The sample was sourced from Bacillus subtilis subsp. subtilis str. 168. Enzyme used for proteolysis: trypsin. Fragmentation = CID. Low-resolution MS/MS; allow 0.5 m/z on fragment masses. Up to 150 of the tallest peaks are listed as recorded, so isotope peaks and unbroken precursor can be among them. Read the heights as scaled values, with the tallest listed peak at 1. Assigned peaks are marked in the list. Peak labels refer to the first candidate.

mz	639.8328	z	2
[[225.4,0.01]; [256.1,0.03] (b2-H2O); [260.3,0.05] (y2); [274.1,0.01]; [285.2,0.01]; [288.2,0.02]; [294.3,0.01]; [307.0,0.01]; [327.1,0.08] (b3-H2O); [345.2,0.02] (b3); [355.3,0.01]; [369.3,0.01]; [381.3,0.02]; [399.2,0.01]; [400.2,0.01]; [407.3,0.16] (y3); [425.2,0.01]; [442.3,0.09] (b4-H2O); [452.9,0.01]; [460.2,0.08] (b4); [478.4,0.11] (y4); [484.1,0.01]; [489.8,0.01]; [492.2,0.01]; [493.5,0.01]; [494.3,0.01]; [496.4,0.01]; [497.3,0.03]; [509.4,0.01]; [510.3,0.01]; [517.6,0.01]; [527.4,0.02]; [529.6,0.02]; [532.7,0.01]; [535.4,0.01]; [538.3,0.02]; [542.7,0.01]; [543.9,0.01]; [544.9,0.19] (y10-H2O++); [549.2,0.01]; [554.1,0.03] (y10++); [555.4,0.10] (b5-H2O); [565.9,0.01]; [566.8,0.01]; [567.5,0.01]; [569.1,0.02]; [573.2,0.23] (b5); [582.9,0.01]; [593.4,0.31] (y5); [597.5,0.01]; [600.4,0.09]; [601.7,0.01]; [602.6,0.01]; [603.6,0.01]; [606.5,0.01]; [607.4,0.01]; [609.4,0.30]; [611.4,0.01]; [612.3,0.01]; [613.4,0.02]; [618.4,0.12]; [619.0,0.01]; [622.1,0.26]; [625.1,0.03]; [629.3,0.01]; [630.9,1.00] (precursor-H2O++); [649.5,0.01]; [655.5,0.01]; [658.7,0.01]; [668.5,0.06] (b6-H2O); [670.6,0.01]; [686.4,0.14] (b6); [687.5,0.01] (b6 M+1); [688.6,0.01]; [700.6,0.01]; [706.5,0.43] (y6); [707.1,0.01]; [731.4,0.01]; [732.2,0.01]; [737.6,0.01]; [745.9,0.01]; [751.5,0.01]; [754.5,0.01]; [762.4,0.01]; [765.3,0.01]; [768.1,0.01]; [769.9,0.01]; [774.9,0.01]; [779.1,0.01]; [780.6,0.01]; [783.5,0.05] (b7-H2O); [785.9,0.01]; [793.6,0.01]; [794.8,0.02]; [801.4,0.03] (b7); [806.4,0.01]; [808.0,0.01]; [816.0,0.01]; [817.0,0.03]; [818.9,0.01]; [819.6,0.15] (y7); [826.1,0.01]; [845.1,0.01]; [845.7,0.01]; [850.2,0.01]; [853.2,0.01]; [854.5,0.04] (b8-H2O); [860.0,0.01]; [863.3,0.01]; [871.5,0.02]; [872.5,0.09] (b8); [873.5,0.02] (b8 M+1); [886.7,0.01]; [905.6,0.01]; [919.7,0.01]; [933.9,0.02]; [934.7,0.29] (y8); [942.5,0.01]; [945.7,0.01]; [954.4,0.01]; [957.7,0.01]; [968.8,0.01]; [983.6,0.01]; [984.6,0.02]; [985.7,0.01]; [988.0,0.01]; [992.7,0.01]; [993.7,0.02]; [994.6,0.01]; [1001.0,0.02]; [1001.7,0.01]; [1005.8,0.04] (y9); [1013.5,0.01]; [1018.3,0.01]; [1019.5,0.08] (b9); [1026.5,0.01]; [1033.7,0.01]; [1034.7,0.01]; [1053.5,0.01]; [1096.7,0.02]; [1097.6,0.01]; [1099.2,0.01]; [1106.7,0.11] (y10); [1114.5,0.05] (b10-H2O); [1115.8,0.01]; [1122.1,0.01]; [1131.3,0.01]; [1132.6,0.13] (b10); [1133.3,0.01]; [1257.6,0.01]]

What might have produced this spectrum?
  [Carbamyl]-ETADILDAFIK (0.85)
  anything else (0.15)

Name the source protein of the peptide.
Putative sensory transducer protein YfmS (yfmS, O06477), residues 10 to 20.

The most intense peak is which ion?
Ion: precursor-H2O++. m/z: 630.9. Corresponds to the whole peptide after loss of water.